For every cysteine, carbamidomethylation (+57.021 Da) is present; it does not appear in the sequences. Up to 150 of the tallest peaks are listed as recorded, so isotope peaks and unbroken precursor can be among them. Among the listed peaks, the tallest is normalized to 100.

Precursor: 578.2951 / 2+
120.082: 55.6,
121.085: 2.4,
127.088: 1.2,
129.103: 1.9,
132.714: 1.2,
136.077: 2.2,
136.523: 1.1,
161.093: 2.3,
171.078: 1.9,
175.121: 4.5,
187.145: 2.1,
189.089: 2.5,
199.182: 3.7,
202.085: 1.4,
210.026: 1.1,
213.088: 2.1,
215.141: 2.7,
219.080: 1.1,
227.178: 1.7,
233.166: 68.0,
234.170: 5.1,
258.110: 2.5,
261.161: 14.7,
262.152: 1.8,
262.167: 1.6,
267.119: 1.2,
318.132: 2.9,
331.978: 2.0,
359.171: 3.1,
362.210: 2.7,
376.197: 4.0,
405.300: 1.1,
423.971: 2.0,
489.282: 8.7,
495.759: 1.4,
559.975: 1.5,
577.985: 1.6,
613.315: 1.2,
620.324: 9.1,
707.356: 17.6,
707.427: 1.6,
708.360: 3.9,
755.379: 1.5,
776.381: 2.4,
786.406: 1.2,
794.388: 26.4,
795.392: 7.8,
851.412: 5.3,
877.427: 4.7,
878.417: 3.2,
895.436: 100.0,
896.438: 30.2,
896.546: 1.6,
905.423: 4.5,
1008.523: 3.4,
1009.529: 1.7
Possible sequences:
  FITSSMLNSR | 0.99
Modified residues: none | Elemental formula: C49H82N14O16S | Theoretical neutral mass: 1154.5754 Da | Share of listed intensity explained: 89% | Neutral mass: 1154.576 Da
Annotated peaks:
  895.436 y8
  233.166 a2
  120.082 Imm-F
  896.438 y8 M+1
  794.388 y7
  707.356 y6
  261.161 b2
  620.324 y5
  489.282 y4
  795.392 y7 M+1
  234.170 a2 M+1
  877.427 b8-17
  175.121 y1
  376.197 y3
  708.360 y6 M+1
  1008.523 y9
  878.417 y8-17
  359.171 y3-17
  362.210 b3
  215.141 IT internal
  189.089 TS internal
  121.085 Imm-F M+1
  776.381 y7-18
  161.093 TS-28 internal
  187.145 IT-28 internal
  171.078 TS-18 internal
  262.152 y2
  1009.529 y9 M+1
  262.167 b2 M+1
  202.085 NS internal
  495.759 y9-18^2
  219.080 SM internal

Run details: Cleaved with trypsin. Peptides were fragmented with HCD and the spectra were recorded on Orbitrap Exploris 480.